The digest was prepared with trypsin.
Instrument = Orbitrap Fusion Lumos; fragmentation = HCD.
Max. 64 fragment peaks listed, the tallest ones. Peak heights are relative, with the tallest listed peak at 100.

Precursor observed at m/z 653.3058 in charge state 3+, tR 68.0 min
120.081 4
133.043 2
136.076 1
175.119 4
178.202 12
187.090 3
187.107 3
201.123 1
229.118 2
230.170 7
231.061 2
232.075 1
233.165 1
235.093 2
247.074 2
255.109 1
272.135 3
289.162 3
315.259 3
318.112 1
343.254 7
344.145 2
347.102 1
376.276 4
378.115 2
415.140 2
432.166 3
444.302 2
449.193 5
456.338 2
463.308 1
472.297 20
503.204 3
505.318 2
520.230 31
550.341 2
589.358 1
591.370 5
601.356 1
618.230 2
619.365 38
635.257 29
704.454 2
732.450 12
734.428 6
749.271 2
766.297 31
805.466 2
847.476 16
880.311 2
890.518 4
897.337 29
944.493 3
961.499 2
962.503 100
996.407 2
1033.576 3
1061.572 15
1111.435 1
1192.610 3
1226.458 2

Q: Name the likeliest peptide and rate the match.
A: (+229.16)-IEFLDDVMMDAC(+57.02)NR
Confidence in the match: confident, 99%

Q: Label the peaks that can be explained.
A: 962.503: b6; 619.365: b3; 766.297: y6; 520.230: y4; 635.257: y5; 897.337: y7; 472.297: b2; 847.476: b5; 1061.572: b7; 732.450: b4; 343.254: b1; 230.170: whole tag; 449.193: y3; 591.370: a3; 120.081: imm(F); 175.119: y1; 315.259: a1; 272.135: y2-17; 289.162: y2; 1033.576: a7; 432.166: y3-17; 1192.610: b8; 503.204: y4-17; 944.493: b6-18; 344.145: internal LDD; 749.271: y6-17; 618.230: y5-17; 133.043: imm(C(cam)); 704.454: a4; 231.061: internal DD; 996.407: y8; 444.302: a2; 247.074: internal MD; 378.115: internal MMD; 1226.458: y10; 229.118: internal LD; 880.311: y7-17; 318.112: internal MDA; 1111.435: y9; 232.075: internal AC(+57.02); 201.123: internal LD-28; 601.356: b3-18; 347.102: internal DAC(+57.02)

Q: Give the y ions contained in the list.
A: y1, y2, y3, y4, y5, y6, y7, y8, y9 and y10.

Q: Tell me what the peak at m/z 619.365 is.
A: The peak at m/z 619.365 belongs to b3, i.e. the first 3 residues (IEF), charge 1+.

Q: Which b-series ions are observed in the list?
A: b1, b2, b3, b4, b5, b6, b7 and b8.

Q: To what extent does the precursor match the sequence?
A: Theoretical m/z = 653.3055, thus error = +0.5 ppm.